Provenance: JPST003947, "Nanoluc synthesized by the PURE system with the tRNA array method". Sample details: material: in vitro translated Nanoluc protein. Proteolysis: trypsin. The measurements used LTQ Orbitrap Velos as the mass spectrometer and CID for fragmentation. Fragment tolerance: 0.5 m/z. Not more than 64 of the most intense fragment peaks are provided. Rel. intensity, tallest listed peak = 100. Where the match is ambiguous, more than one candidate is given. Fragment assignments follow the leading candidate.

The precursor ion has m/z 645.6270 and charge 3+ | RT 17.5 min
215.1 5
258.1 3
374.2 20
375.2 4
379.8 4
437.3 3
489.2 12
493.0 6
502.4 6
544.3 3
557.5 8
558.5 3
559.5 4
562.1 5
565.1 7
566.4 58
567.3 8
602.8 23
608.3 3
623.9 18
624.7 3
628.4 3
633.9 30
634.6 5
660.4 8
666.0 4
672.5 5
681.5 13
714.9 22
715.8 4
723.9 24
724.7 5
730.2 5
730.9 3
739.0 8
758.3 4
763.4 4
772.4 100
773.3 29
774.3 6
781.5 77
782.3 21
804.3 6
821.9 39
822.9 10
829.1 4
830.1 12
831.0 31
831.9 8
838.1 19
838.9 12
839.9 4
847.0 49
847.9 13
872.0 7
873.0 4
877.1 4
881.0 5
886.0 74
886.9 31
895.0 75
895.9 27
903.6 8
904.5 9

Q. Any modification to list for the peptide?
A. No reportable modification.

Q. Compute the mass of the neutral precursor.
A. A neutral mass of 1933.859 Da follows from (m/z − 1.00728) × 3.

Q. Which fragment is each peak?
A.
- 772.4: b13-H2O++
- 781.5: b13++
- 895.0: b15++
- 886.0: b15-H2O++
- 566.4: y9++
- 847.0: y14++
- 821.9: b14-H2O++
- 831.0: b14++
- 723.9: b12++
- 602.8: b10++ or y15+++
- 714.9: b12-H2O++
- 374.2: y3+
- 838.1: y14-H2O++
- 623.9: y10++
- 681.5: y11++
- 489.2: y4+
- 739.0: y12++
- 903.6: y15++
- 804.3: b7+
- 215.1: a2+
- 375.2: y3+ isotope

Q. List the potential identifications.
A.
* EISEDDDRRSQDDVQK - 98%

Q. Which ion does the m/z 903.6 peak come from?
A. m/z 903.6 = y15++; the last 15 residues (ISEDDDRRSQDDVQK), charge 2+.

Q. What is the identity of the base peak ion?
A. m/z 772.4 corresponds to b13-H2O++, i.e. the first 13 residues (EISEDDDRRSQDD), charge 2+ after loss of water.

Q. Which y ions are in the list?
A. y3, y4, y9, y10, y11, y12, y14 and y15.